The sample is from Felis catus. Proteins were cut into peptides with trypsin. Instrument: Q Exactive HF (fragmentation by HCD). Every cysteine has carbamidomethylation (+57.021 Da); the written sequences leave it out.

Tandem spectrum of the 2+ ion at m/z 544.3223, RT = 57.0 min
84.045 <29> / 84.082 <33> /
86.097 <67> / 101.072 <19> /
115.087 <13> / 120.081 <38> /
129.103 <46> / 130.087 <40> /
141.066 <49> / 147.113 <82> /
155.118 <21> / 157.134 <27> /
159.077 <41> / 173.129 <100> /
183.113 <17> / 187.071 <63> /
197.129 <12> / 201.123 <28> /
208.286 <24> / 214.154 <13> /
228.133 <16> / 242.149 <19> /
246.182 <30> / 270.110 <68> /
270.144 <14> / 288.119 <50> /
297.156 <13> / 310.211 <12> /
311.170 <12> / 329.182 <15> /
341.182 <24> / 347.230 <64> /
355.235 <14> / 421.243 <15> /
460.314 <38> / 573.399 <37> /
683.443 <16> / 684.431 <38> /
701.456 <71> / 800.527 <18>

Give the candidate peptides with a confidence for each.
ADTVQLLTVK
Estimated probability: 99%

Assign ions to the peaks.
84.045 Imm-Q-NH3, 84.082 Imm-K-NH3, 86.097 Imm-L/I, 101.072 Imm-Q, 129.103 y1-H2O, 130.087 y1-NH3, 147.113 y1, 159.077 a2, 173.129 internal TV-CO, 183.113 internal TV-H2O, 187.071 b2, 201.123 internal TV, 214.154 internal QL-CO, 228.133 internal VQ, 242.149 internal QL, 246.182 y2, 270.110 b3-H2O, 288.119 b3, 311.170 internal TVQ-H2O, 329.182 internal TVQ, 347.230 y3, 355.235 internal QLL, 460.314 y4, 573.399 y5, 683.443 y6-H2O, 684.431 y6-NH3, 701.456 y6, 800.527 y7

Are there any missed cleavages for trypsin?
Missed cleavages: none.

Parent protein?
A kinase-anchoring proteins AKAP-5 and AKAP-12 calmodulin (CaM)-binding domain-containing protein (AKAP12, A0ABI7Y1Y1), residues 95 to 104.